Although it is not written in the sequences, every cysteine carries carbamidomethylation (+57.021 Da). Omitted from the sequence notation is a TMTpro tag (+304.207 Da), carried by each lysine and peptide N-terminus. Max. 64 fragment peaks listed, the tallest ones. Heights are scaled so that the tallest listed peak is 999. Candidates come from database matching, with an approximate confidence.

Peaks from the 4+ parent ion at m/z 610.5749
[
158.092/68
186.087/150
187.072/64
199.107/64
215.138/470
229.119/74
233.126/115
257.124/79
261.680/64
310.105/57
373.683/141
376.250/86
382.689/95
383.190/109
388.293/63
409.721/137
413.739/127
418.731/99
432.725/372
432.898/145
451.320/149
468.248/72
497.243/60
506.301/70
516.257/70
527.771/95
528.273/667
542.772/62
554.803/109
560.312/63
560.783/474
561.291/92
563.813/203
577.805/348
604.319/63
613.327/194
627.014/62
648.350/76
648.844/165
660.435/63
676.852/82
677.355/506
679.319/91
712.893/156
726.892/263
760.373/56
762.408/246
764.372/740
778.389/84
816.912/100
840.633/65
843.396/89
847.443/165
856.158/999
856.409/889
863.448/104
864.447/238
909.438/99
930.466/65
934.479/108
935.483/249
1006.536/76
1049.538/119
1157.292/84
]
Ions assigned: 528.273 -> b8^2 | 677.355 -> b12^2 | 215.138 -> y2 | 577.805 -> b9^2 | 726.892 -> b13^2 | 762.408 -> b14^2 | 613.327 -> b10^2 | 648.844 -> b11^2 | 413.739 -> b5^2 | 376.250 -> b1 | 604.319 -> b10-18^2
Interpretation: AIEHADGGVAAGVAVLDNPYPV
Probability correct: 0.90
Could also be: n/a
Modifications: only the fixed ones; Theoretical neutral mass: 2438.2766 Da; Intensity explained: 27%; Bonds covered: 10 of 21; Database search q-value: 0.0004; Protein's organism: Homo sapiens; Measured neutral mass: 2438.270 Da

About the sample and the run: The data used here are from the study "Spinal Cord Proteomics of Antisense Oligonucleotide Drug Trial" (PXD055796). organism=Homo sapiens. Experimental condition: run type: fraction series; material: spinal cord tissue; extract: high-pH reversed-phase peptide fraction; fraction: 62. Proteolytic enzyme: trypsin. Spectra from Orbitrap Astral, fragmentation method HCD.